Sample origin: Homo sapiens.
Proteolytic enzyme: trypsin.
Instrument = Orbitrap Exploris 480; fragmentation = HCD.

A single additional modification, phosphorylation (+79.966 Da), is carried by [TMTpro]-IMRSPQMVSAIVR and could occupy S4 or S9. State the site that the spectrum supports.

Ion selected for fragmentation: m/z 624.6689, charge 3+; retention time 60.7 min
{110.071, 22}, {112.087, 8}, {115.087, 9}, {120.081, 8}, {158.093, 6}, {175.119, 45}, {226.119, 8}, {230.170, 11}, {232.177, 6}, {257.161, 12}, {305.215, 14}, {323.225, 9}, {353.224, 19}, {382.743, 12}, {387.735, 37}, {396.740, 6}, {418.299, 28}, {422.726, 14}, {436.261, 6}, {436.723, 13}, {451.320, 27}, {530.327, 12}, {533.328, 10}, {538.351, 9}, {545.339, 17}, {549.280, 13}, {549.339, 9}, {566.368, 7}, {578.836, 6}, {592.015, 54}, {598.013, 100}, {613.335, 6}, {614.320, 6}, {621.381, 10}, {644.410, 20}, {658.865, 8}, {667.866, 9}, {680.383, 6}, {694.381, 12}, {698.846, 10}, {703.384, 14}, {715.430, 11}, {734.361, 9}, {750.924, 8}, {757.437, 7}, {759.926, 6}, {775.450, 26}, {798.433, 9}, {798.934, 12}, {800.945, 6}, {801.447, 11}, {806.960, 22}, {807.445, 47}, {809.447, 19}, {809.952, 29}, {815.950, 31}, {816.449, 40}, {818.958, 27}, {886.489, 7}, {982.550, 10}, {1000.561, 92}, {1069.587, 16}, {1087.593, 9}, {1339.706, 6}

The modified site is S4, giving [TMTpro]-IMRS[Phospho]PQMVSAIVR. The modification must be on S4, not on S9, to fit b4++ at 436.723, y5 at 545.339 and y6 at 644.410.

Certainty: 0.99
Peak identities: 1000.56 y9 | 592.02 precursor-H3PO4+++ | 175.12 y1 | 387.74 b4-H3PO4++ | 418.30 b1 | 775.45 y7 | 644.41 y6 | 353.22 b3++ | 545.34 y5 | 1069.59 y10-H3PO4 | 305.22 intact tag | 436.72 b4++ | 549.28 b6++ | 694.38 b10-H3PO4++ | 257.16 y2-NH3 | 698.85 b9-H2O++ | 982.55 y9-H2O | 549.34 b2 | 734.36 b10-H2O++ | 750.92 b11-H3PO4++ | 226.12 int PQ | 112.09 immonium R-NH3 | 658.87 b9-H3PO4++ | 886.49 y8-NH3 | 757.44 y7-H2O | 436.26 b5-H3PO4++ | 158.09 y1-NH3